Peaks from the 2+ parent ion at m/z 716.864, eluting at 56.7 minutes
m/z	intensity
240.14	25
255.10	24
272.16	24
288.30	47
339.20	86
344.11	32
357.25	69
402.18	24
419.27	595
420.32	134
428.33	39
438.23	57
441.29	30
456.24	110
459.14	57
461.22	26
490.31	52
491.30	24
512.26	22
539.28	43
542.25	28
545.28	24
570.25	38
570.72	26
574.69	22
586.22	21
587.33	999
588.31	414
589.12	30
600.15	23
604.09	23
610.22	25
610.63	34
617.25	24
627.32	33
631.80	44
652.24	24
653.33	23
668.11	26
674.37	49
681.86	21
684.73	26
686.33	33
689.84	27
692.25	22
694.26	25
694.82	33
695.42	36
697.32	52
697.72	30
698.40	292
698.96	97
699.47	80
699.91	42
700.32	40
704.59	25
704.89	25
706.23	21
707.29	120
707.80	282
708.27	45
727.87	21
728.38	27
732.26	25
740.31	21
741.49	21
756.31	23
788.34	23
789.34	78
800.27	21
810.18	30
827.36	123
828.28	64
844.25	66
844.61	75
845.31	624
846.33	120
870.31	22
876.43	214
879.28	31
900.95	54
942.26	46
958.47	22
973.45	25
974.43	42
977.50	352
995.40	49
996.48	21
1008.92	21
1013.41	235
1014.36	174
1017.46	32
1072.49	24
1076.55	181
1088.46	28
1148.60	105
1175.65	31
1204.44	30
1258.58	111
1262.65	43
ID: AVSVVTSDEEQLR [confident]
Chemical formula: C59H101N17O24
Calculated monoisotopic mass: 1431.7205 Da
Matched intensity: 23%
Bonds covered: 11 of 12
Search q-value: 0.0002
Protein: RNA helicase (AB1Y20_022826, A0AB34JC04)
Taxon: Prymnesium parvum
Observed mass: 1431.713 Da
Fragment matches:
| m/z | ion |
|---|---|
| 288.30 | y2 |
| 545.28 | y4 |
| 674.37 | y5 |
| 789.34 | y6 |
| 876.43 | y7 |
| 977.50 | y8 |
| 1076.55 | y9 |
| 1175.65 | y10 |
| 1262.65 | y11 |
| 357.25 | b4 |
| 456.24 | b5 |
| 1017.46 | b10 |
| 1258.58 | b12 |
| 240.14 | b3-H2O |
| 339.20 | b4-H2O |
| 438.23 | b5-H2O |
| 741.49 | b8-H2O |
| 428.33 | a5 |
| 707.80 | precursor-H2O 2+ |

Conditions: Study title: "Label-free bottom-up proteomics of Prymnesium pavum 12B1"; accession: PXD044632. The origin of the sample is Prymnesium parvum. Recorded for this sample: strain: 12B1; material: lyophilized cell pellet; extract: tryptic peptides (urea/SDS lysate). Peptides were generated by digestion with trypsin. The measurements used Orbitrap Fusion as the mass spectrometer and CID for fragmentation. The fragment scans are low resolution (about ±0.5 m/z).